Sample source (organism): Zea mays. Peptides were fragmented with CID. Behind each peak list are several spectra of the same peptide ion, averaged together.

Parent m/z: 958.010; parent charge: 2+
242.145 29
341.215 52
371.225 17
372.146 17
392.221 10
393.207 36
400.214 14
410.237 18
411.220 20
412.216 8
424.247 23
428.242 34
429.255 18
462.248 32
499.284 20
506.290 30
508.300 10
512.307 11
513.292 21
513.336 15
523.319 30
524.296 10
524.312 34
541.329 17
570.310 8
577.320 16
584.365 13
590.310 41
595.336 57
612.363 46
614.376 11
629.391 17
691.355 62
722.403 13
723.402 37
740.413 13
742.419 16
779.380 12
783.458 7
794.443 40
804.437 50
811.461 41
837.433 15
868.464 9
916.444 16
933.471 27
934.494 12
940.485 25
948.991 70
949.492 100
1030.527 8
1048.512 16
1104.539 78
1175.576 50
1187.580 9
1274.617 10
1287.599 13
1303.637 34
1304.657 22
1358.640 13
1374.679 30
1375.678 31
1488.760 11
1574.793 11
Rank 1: QLVSLAQAGNEITQDSLK, 0.99
Mods: none
Bond coverage: 13 of 17
Order not shown by the fragments: Q1-L2, D15-K18
Fragment matches: 242.15: b2 | 341.22: b3 | 371.23: VSLA internal | 372.15: AGNE internal | 400.21: SLAQ internal | 410.24: b4-H2O | 411.22: b4-NH3 | 412.22: b4-NH3 M+1 | 428.24: b4 | 462.25: y4 | 513.34: a5 | 523.32: b5-H2O | 524.31: b5-NH3 | 541.33: b5 | 584.37: a6 | 590.31: y5 | 595.34: b6-NH3 | 612.36: b6 | 691.36: y6 | 722.40: b7-H2O | 723.40: b7-NH3 | 740.41: b7 | 779.38: y15-NH3++ | 783.46: a8 | 794.44: b8-NH3 | 804.44: y7 | 811.46: b8 | 837.43: y16++ | 868.46: b9 | 916.44: y8-NH3 | 933.47: y8 | 948.99: precursor-H2O++ | 949.49: precursor-NH3++ | 1104.54: y10 | 1175.58: y11 | 1303.64: y12 | 1304.66: y12 M+1 | 1374.68: y13 | 1375.68: y13 M+1 | 1574.79: y15